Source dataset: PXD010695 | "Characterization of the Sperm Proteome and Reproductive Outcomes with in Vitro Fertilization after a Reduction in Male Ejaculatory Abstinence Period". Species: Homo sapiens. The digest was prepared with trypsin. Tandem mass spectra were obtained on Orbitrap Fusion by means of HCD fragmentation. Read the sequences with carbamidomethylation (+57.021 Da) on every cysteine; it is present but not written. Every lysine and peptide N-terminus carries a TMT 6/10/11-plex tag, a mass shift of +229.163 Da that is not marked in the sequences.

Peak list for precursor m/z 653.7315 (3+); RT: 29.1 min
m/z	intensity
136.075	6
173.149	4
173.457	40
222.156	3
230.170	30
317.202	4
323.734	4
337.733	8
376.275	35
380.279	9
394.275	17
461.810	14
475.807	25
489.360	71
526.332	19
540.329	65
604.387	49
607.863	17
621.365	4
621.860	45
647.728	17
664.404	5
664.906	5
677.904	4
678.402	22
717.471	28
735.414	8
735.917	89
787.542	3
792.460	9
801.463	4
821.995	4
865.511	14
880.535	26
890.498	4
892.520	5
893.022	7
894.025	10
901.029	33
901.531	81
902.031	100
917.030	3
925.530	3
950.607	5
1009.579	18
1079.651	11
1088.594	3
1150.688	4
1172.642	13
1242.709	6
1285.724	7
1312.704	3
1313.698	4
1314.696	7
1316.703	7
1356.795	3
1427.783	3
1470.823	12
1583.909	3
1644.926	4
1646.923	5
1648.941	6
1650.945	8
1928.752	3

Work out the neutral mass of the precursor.
The neutral mass is 1958.173 Da, from (m/z − 1.00728) × 3.

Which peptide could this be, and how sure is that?
SKLYEYLDIK (almost certain)

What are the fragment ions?
m/z 376.275: y1
m/z 489.360: y2
m/z 604.387: y3
m/z 717.471: y4
m/z 880.535: y5
m/z 1009.579: y6
m/z 1172.642: y7
m/z 1285.724: y8
m/z 821.995: y9++
m/z 317.202: b1
m/z 337.733: b2++
m/z 787.542: b3
m/z 394.275: b3++
m/z 950.607: b4
m/z 475.807: b4++
m/z 1079.651: b5
m/z 540.329: b5++
m/z 1242.709: b6
m/z 621.860: b6++
m/z 678.402: b7++
m/z 1470.823: b8
m/z 735.917: b8++
m/z 1583.909: b9
m/z 792.460: b9++
m/z 647.728: parent-H2O+++
m/z 136.075: imm(Y)
m/z 230.170: cleaved tag